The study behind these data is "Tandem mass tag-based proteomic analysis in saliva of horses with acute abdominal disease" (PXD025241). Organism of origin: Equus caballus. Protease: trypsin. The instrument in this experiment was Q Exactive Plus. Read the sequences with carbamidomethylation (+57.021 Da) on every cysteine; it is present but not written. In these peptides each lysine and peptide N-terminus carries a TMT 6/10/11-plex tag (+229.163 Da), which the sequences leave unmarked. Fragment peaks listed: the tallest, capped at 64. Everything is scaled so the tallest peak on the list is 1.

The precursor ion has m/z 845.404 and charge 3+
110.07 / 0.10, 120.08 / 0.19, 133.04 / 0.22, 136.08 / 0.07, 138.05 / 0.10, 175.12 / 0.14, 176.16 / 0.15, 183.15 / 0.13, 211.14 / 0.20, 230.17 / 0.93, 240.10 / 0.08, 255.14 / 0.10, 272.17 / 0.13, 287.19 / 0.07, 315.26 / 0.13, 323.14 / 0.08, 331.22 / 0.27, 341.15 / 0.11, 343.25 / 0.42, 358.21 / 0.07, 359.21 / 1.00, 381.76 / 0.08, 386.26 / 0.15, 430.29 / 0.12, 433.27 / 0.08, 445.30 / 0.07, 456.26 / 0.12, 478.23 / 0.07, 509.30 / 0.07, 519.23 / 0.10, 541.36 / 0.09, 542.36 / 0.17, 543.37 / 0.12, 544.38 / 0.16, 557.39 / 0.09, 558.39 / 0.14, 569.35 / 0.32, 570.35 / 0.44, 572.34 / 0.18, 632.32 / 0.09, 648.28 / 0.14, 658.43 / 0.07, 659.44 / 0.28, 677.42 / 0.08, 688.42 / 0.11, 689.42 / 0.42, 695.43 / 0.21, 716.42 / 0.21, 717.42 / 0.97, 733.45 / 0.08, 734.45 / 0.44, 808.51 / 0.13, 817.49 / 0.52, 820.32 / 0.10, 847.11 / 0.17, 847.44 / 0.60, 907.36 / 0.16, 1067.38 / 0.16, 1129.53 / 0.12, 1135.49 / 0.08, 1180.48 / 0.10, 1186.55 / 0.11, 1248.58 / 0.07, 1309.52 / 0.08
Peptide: LPPGTIGTCVELCSGDESCPR (prob. 99%)
Molecular formula: C101[13C]4H173N28[15N]O37S3; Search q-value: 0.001; Protein match: WAP domain-containing protein (LOC102148710, A0A3Q2KWM2); Residues: 113-133; Taxon: Equus caballus; Neutral mass: 2533.190 Da; Residues whose order the peaks leave open: P2-T5, G7-V10, G15-D16, S18-C19
Assignments:
  230.17 whole tag
  343.25 b(1)
  133.04 Imm-C(cam)
  695.43 b(5)
  1067.38 y(9)
  907.36 y(8)
  175.12 y(1)
  648.28 y(5)
  272.17 y(2)
  315.26 a(1)
  808.51 b(6)
  820.32 y(7)
  519.23 y(4)
  255.14 y(2)-NH3
  1180.48 y(10)
  1309.52 y(11)
  677.42 b(5)-H2O